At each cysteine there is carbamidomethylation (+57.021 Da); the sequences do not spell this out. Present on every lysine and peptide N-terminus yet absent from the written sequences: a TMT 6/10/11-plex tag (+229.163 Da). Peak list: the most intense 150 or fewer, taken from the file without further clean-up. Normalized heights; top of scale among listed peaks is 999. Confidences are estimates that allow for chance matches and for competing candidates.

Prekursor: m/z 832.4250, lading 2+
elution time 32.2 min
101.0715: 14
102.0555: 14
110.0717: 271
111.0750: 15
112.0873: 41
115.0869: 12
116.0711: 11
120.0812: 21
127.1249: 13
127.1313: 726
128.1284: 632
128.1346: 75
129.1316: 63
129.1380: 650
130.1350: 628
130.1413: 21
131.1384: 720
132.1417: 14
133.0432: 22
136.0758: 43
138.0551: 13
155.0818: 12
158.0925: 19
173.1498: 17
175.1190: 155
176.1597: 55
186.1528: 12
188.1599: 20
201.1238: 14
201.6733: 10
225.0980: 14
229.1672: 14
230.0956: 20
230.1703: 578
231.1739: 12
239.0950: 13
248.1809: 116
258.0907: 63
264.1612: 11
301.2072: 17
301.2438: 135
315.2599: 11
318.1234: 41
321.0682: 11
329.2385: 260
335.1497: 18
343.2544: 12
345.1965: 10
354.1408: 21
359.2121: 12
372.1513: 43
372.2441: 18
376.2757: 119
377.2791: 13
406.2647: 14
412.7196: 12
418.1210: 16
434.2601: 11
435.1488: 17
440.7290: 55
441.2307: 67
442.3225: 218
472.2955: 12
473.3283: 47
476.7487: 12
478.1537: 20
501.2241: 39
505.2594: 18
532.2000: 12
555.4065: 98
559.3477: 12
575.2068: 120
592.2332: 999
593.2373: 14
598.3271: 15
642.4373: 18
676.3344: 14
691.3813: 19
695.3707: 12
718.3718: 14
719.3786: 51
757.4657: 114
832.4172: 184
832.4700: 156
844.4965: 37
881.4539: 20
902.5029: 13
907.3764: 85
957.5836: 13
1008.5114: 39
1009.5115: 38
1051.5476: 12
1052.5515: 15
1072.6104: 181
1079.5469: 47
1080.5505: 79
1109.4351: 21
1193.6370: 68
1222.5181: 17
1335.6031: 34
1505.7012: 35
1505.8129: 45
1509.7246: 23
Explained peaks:
- Imm-R-NH3, 112.0873
- tag reporter, 127.1249
- tag reporter, 127.1313
- tag reporter, 128.1284
- tag reporter, 128.1346
- tag reporter, 129.1316
- tag reporter, 129.1380
- tag reporter, 130.1350
- tag reporter, 130.1413
- tag reporter, 131.1384
- tag reporter+i, 132.1417
- Imm-C(cam), 133.0432
- y1-NH3, 158.0925
- y1, 175.1190
- int. IS, 201.1238
- int. PC-CO, 230.0956
- whole tag, 230.1703
- whole tag+i, 231.1739
- int. PC, 258.0907
- a1, 301.2438
- y2-NH3, 318.1234
- int. CC, 321.0682
- b1, 329.2385
- y2, 335.1497
- int. PCC, 418.1210
- b2, 442.3225
- y3-NH3, 478.1537
- b3, 555.4065
- y4-NH3, 575.2068
- y4, 592.2332
- y4+i, 593.2373
- b4, 642.4373
- b5, 757.4657
- precursor^2, 832.4172
- b6, 844.4965
- y7, 907.3764
- b7, 957.5836
- b8, 1072.6104
- y9, 1109.4351
- y10, 1222.5181
- y11, 1335.6031
Assignment: VLISDSLDPCCR
Estimated confidence: near certain
Other possibilities: none
Chemical formula: C66[13C]4H119N18[15N]O23S2
Calculated mass: 1662.8272 Da
Precursor mass error: +4.9 ppm
Protein match: D-3-phosphoglycerate dehydrogenase (PHGDH, O43175)
Taxon: Homo sapiens
Residues whose order the peaks leave open: P9-C10

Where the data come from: Material from Homo sapiens was analysed. Protein cleavage by trypsin. Fragmentation by HCD.